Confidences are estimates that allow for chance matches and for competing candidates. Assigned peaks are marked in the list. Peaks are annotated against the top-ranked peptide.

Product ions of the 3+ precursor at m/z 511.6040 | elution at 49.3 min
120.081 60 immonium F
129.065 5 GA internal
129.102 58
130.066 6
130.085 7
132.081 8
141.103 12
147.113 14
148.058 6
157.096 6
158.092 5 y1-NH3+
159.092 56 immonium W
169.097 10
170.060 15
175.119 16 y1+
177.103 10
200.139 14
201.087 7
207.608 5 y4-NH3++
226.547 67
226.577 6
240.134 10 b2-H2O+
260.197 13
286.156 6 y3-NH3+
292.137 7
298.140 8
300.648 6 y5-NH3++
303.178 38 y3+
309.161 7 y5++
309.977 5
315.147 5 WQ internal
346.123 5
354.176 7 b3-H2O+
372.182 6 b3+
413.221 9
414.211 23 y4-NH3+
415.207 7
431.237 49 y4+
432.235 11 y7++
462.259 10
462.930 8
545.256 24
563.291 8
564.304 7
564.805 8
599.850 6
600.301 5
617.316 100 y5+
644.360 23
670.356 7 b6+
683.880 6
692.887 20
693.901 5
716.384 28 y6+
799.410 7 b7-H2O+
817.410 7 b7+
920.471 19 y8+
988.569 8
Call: EKNIQGFVWQGAR, 99%
Modifications: none
Calculated mass: 1531.7896 Da
Explained intensity: 52%
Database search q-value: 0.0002
Protein's organism: Fervidobacterium gondwanense

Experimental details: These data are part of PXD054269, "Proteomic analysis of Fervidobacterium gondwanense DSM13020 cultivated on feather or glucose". The sample is from Fervidobacterium gondwanense DSM 13020. Proteins were cut into peptides with trypsin. For these measurements the instrument was Orbitrap Exploris 480.